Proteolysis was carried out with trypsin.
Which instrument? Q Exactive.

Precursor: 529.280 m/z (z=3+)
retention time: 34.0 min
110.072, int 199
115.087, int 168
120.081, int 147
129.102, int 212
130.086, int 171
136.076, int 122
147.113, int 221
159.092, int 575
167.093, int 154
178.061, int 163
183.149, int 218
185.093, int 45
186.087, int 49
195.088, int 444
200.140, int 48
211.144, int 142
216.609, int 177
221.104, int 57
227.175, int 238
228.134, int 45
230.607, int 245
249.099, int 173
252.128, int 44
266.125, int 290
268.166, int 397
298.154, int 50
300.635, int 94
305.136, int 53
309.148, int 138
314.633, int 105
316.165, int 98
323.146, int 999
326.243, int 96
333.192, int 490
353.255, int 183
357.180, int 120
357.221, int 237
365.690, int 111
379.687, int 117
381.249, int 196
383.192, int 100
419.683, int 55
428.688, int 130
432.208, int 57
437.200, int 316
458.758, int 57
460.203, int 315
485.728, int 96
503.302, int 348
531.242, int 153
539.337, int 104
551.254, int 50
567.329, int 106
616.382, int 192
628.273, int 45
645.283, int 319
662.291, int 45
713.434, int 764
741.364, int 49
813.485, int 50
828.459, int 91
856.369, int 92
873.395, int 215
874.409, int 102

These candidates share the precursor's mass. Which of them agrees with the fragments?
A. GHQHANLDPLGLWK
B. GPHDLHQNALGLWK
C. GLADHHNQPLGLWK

A.

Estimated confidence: near certain
Peak assignments: 323.146 [b3] | 713.434 [y6] | 159.092 [immonium W] | 333.192 [y2] | 195.088 [b2] | 268.166 [int PLG] | 503.302 [y4] | 645.283 [b6] | 437.200 [b8(2+)] | 460.203 [b4] | 266.125 [b5(2+)] | 230.607 [b4(2+)] | 357.221 [y6(2+)] | 147.113 [y1] | 183.149 [int PL-28] | 873.395 [b8] | 129.102 [y1-18] | 110.072 [immonium H] | 381.249 [int PLGL] | 616.382 [y5] | 130.086 [y1-17] | 167.093 [a2] | 531.242 [b5] | 211.144 [int PL] | 428.688 [b8-17(2+)] | 379.687 [b7(2+)] | 567.329 [int PLGLW] | 314.633 [b6-17(2+)] | 383.192 [int DPLG] | 316.165 [y2-17] | 485.728 [b9(2+)] | 856.369 [b8-17] | 828.459 [y7] | 432.208 [a4] | 305.136 [b3-18] | 186.087 [int AN] | 200.140 [int NL-28] | 228.134 [int NL]